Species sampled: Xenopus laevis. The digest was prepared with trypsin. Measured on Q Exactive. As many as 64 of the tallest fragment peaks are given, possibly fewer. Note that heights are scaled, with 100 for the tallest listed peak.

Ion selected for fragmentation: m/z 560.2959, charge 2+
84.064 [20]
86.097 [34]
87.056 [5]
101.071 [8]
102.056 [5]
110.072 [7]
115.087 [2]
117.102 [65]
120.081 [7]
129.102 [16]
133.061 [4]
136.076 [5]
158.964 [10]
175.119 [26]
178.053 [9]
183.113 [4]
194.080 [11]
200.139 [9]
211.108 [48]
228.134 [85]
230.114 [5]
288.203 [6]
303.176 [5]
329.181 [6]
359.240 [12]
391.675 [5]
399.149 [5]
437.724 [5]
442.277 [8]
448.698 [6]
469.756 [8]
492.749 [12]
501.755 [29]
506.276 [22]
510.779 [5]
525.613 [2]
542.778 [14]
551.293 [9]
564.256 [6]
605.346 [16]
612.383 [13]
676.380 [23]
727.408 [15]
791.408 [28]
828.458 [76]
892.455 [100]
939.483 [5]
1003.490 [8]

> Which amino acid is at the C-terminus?
Arginine (R).

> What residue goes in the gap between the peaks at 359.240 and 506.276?
They sit 147.036 apart, and that matches methionine (M) with oxidation (residue mass 147.035).

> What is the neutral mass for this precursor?
1118.577 Da; that is (m/z − 1.00728) times 2.

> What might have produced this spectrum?
1. VQTDAVM[Oxidation]ALR	99%

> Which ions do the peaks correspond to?
* 175.12 = y1+
* 288.20 = y2+
* 359.24 = y3+
* 506.28 = y4+
* 605.35 = y5+
* 303.18 = y5++
* 676.38 = y6+
* 791.41 = y7+
* 892.46 = y8+
* 228.13 = b2+
* 329.18 = b3+
* 442.28 = y4-CH4SO+
* 612.38 = y6-CH4SO+
* 727.41 = y7-CH4SO+
* 828.46 = y8-CH4SO+
* 437.72 = y8-H2O++
* 1003.49 = y9-NH3+
* 501.76 = y9-H2O++
* 211.11 = b2-NH3+
* 200.14 = a2+
* 551.29 = p-H2O++
* 230.11 = int. QT
* 86.10 = Imm-L/I
* 101.07 = Imm-Q

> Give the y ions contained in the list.
y1, y2, y3, y4, y5, y6, y7 and y8.